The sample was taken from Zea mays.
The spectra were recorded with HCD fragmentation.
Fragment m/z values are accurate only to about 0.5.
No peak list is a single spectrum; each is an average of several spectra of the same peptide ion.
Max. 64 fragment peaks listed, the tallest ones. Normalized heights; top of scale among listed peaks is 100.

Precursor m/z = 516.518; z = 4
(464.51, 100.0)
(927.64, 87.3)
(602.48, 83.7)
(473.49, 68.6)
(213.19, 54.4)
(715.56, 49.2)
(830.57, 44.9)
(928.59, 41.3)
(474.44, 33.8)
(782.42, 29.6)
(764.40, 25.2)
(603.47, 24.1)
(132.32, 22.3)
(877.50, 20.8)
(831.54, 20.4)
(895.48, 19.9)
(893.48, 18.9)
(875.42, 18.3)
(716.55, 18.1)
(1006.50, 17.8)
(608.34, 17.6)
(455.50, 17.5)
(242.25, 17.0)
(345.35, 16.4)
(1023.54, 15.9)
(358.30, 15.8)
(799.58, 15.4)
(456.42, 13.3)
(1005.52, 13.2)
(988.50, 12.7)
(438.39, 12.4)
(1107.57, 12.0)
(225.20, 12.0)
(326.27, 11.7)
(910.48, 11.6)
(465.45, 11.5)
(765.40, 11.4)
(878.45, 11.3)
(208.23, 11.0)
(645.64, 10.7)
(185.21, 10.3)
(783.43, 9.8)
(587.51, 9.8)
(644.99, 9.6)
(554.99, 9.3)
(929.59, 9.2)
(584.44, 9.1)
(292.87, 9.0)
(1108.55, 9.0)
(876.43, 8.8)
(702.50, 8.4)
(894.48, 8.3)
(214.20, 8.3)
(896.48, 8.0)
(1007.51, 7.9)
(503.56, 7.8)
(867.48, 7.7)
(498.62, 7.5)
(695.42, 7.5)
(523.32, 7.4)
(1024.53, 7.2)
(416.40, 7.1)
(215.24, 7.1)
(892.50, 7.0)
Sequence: LQDVNHGN[+0.9840]GSLPDIEGIRK - moderate, 75% or LQDVN[+0.9840]HGNGSLPDIEGIRK - very low, 20%
Matched peaks, assuming the first: y3 at 416.40, y4 at 473.49, y5 at 602.48, y6 at 715.56, y6^2+ at 358.30, y7 at 830.57, y8 at 927.64, y8^2+ at 464.51, y14^3+ at 498.62, b2 at 242.25, b7 at 764.40, b10 at 1023.54, b2-NH3 at 225.20, b4-H2O at 438.39, b10-H2O at 1005.52, b10-H2O^2+ at 503.56, b12-H2O^2+ or y17^3+ at 608.34, y5 iso1 at 603.47, y6 iso1 at 716.55, b7 iso1 at 765.40, y7 iso1 at 831.54, y8 iso1 at 928.59, b10 iso1 at 1024.53